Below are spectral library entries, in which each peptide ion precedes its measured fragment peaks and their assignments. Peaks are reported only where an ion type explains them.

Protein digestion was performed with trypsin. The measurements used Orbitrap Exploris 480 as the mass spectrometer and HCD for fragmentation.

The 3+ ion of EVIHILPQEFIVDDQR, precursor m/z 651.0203
101.072; 8% (imm Q)
102.056; 18% (a1)
110.072; 9% (imm H)
120.081; 73% (imm F)
175.120; 7% (y1)
185.166; 5% (int VI-CO)
198.125; 3% (int PQ-CO)
201.125; 3% (a2)
213.160; 4% (int VI)
226.120; 18% (int PQ)
229.120; 3% (b2)
233.166; 12% (int FI-CO)
251.152; 4% (int IH)
258.110; 11% (int QE)
261.160; 4% (int FI)
277.119; 3% (int EF)
286.153; 5% (y2-NH3)
303.179; 52% (y2)
355.162; 21% (int PQE)
364.236; 4% (int IHI)
418.207; 18% (y3)
451.270; 3% (a4)
461.254; 6% (b4-H2O)
465.774; 9% (b8(2+))
477.319; 3% (int IHIL)
479.264; 19% (b4)
516.209; 4% (y4-NH3)
530.296; 14% (b9(2+))
533.234; 43% (y4)
564.351; 6% (a5)
574.343; 10% (b5-H2O)
592.349; 35% (b5)
615.294; 5% (y10-NH3(2+))
623.807; 4% (y10(2+))
632.303; 100% (y5)
687.424; 24% (b6-H2O)
705.433; 67% (b6)
745.388; 53% (y6)
802.479; 5% (b7)
892.459; 30% (y7)
912.544; 3% (b8-H2O)
913.523; 5% (b8-NH3)
1021.497; 19% (y8)
1041.582; 9% (b9-H2O)
1059.595; 47% (b9)
1206.666; 15% (b10)
Chance of being right: 99%

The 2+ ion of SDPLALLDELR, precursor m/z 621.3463
175.120; 8% (y1)
183.150; 41% (int PL-CO)
203.067; 10% (b2)
211.146; 22% (int PL)
282.183; 20% (int PLA)
288.205; 9% (y2)
300.121; 11% (b3)
395.271; 12% (int PLAL)
413.204; 12% (b4)
484.243; 18% (b5)
520.316; 46% (y9(2+))
532.273; 28% (y4)
597.324; 8% (b6)
645.361; 56% (y5)
758.441; 55% (y6)
829.484; 100% (y7)
942.567; 28% (y8)
1039.621; 23% (y9)
Chance of being right: 99%

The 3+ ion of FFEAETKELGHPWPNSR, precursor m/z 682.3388
102.057; 9% (imm E)
110.072; 33% (imm H)
120.082; 100% (imm F)
175.121; 15% (y1)
249.127; 7% (int FE-CO)
267.150; 81% (a2)
277.121; 14% (int FE)
295.146; 36% (b2)
378.696; 28% (y6(2+))
424.190; 16% (b3)
473.252; 46% (y4)
584.289; 12% (y15(3+))
633.317; 28% (y16(3+))
645.318; 13% (b11(2+))
659.328; 17% (y5)
660.855; 15% (y11(2+))
756.382; 75% (y6)
775.895; 22% (y13(2+))
811.419; 48% (y14(2+))
866.934; 11% (y15-H2O(2+))
875.936; 75% (y15(2+))
876.426; 56% (y7-NH3)
950.466; 26% (y8)
1063.539; 12% (y9)
Chance of being right: 99%

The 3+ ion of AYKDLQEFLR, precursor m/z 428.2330
101.072; 17% (imm Q)
101.108; 4% (imm K)
102.056; 14% (imm E)
112.088; 3% (imm R-NH3)
120.081; 26% (imm F)
136.076; 100% (imm Y)
158.094; 6% (y1-NH3)
175.120; 47% (y1)
201.125; 6% (int DL-CO)
207.114; 64% (a2)
218.141; 5% (y3(2+))
229.120; 3% (int DL)
235.109; 9% (b2)
244.130; 8% (int KD)
249.126; 3% (int EF-CO)
271.179; 10% (y2-NH3)
277.120; 2% (int EF)
288.205; 32% (y2)
292.168; 13% (int YK)
296.163; 3% (b5(2+))
337.685; 7% (y5-H2O(2+))
407.194; 11% (int YKD)
418.251; 4% (y3-NH3)
435.273; 70% (y3)
450.236; 2% (a4)
460.222; 4% (b4-H2O)
478.232; 25% (b4)
485.271; 9% (int KDLQ)
515.791; 9% (y8-H2O(2+))
516.284; 34% (y8-NH3(2+))
520.281; 4% (int YKDL)
524.795; 40% (y8(2+))
546.306; 14% (y4-H2O)
563.321; 4% (a5)
564.317; 99% (y4)
591.316; 19% (b5)
597.814; 8% (y9-NH3(2+))
606.328; 12% (y9(2+))
674.362; 3% (y5-H2O)
675.350; 31% (y5-NH3)
692.377; 20% (y5)
719.375; 4% (b6)
787.452; 2% (y6-H2O)
788.441; 7% (y6-NH3)
805.460; 23% (y6)
831.400; 2% (b7-NH3)
902.477; 4% (y7-H2O)
903.465; 38% (y7-NH3)
920.490; 59% (y7)
1048.577; 2% (y8)
Chance of being right: 99%